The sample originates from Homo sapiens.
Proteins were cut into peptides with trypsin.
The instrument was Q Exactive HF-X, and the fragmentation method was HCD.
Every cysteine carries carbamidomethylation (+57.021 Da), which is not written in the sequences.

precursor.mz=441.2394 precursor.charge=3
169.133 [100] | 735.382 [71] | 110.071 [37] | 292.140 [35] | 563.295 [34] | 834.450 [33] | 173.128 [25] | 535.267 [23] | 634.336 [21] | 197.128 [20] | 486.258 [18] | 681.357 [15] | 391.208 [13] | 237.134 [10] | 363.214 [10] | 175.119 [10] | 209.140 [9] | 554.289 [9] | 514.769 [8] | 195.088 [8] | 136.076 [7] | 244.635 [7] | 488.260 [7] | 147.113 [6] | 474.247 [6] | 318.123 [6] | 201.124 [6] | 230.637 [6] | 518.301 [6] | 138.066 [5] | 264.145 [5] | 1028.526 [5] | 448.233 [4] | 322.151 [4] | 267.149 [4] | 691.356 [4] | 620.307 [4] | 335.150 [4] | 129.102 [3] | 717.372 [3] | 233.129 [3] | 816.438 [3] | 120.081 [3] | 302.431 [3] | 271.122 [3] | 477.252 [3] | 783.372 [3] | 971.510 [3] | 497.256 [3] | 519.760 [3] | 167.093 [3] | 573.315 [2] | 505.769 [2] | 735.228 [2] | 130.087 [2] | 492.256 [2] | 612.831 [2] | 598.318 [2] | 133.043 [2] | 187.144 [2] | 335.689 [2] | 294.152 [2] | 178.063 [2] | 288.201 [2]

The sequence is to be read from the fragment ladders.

The precursor appears at m/z 441.2394 with charge 3+; its neutral mass is 1320.696 Da.

y series read C-terminus first; origin at water plus a proton (19.018):
y1 175.119: +156.101 = R
y2 335.150: +160.031 = C(+57.02)
y3 448.233: +113.083 = L/I
y4 535.267: +87.034 = S
y5 634.336: +99.069 = V
y6 735.382: +101.046 = T
y7 834.450: +99.068 = V
y8 971.510: +137.060 = H
y9 1028.526: +57.016 = G
Difference between MH+ and the last y ion: 293.18 = a mass that would fit H + R

b ions, from the N-terminus, starting at a proton (1.007):
b2 197.128: +196.121 = a mass that would fit P + V
b 488.260: +291.132 = a mass that would fit Q + Y

Joining the ladders at b 197.128 and y 1028.526: 97.06 = P

So far the sequence reads (196.121 Da)PGHVTVSLCR, with masses in place of the unread parts. L is written for L/I.

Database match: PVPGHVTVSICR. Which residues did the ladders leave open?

196.121 Da is PV, whose residues add up to 196.121.
Total: 1320.697 Da calculated, 1320.696 Da from the precursor.

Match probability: 0.99
Fragment ions:
| m/z | ion |
|---|---|
| 169.133 | a2 |
| 735.382 | y6 |
| 110.071 | imm. H |
| 292.140 | int PGH |
| 563.295 | y10 2+ |
| 834.450 | y7 |
| 173.128 | int VT-CO |
| 535.267 | y4 |
| 634.336 | y5 |
| 197.128 | b2 |
| 486.258 | y8 2+ |
| 391.208 | int VPGH |
| 237.134 | int HV |
| 175.119 | y1 |
| 209.140 | int HV-CO |
| 554.289 | y10-H2O 2+ |
| 514.769 | y9 2+ |
| 195.088 | int GH |
| 244.635 | b5 2+ |
| 488.260 | b5 |
| 318.123 | y2-NH3 |
| 201.124 | int VT |
| 1028.526 | y9 |
| 448.233 | y3 |
| 335.150 | y2 |
| 717.372 | y6-H2O |
| 816.438 | y7-H2O |
| 477.252 | y8-H2O 2+ |
| 971.510 | y8 |
| 167.093 | int GH-CO |
| 505.769 | y9-H2O 2+ |
| 492.256 | int PGHVT |
| 612.831 | y11 2+ |
| 133.043 | imm. C(cam) |
| 335.689 | b7-H2O 2+ |